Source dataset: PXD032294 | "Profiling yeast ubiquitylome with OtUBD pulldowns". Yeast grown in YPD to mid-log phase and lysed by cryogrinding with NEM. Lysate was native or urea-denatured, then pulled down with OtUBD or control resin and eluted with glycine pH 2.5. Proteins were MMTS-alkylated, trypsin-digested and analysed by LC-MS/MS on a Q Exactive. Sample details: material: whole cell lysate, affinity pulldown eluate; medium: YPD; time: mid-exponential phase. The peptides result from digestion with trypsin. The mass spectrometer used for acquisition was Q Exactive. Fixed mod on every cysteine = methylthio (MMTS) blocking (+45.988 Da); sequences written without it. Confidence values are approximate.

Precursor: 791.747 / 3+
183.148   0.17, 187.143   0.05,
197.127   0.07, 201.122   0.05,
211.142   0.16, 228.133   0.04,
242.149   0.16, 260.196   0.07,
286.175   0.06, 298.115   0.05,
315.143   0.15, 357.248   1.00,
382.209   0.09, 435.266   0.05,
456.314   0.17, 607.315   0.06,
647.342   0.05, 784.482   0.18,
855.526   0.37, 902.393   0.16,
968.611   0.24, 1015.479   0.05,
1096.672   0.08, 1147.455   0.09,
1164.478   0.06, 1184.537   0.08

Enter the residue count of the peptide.
It has 21 residues.

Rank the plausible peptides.
WQSLANSDLCIQIANTIVPLK [99%]

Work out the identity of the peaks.
260.196 = y2; 357.248 = y3; 456.314 = y4; 784.482 = y7; 855.526 = y8; 968.611 = y9; 1096.672 = y10; 315.143 = b2; 902.393 = b8; 1015.479 = b9; 1164.478 = b10; 298.115 = b2-NH3; 1147.455 = b10-NH3; 183.148 = int(PL-CO); 197.127 = int(VP); 201.122 = int(SL); 211.142 = int(PL); 242.149 = int(IQ)

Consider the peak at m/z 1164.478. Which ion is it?
The peak at m/z 1164.478 is b10: the first 10 residues (WQSLANSDLC), charge 1+.

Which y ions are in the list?
y2, y3, y4, y7, y8, y9 and y10.

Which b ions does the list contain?
b2, b8, b9 and b10.